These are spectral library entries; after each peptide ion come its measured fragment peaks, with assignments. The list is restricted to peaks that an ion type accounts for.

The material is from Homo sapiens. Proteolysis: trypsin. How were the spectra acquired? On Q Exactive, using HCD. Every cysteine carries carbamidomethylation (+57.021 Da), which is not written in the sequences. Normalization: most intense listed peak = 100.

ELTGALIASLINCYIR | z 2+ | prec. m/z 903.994
129.07, 9 (int GA)
133.04, 12 (immonium C(cam))
136.08, 56 (immonium Y)
175.12, 55 (y1)
199.18, 9 (int LI-CO)
200.14, 8 (int IN-CO)
201.12, 13 (int SL)
212.10, 17 (int TGA-H2O)
215.14, 34 (a2)
225.12, 10 (b2-H2O)
227.18, 10 (int LI)
228.13, 12 (int IN)
230.11, 15 (int TGA)
242.15, 11 (int GAL)
243.13, 17 (b2)
275.08, 8 (int NC)
288.20, 11 (y2)
326.17, 16 (b3-H2O)
343.20, 10 (int LTGA)
383.19, 24 (b4-H2O)
444.25, 7 (a5)
454.23, 30 (b5-H2O)
472.24, 10 (b5)
585.33, 64 (b6)
725.33, 10 (y5)
838.43, 16 (y6)
1038.54, 49 (y8)
1109.57, 100 (y9)
1222.65, 92 (y10)
1335.74, 31 (y11)
1564.84, 12 (y14)
Posterior probability: 0.99

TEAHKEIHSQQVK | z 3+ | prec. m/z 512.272
110.07, 73 (immonium H)
129.10, 100 (y1-H2O)
130.09, 27 (y1-NH3)
147.11, 34 (y1)
203.10, 28 (a2)
213.09, 6 (b2-H2O)
231.10, 21 (b2)
363.70, 6 (y6++)
411.89, 8 (y10+++)
435.57, 3 (y11+++)
466.24, 7 (int EAHK)
485.27, 4 (y4-NH3)
589.33, 17 (y5)
617.34, 10 (y10++)
652.86, 4 (y11++)
726.39, 3 (y6)
968.50, 6 (y8)
Posterior probability: 0.99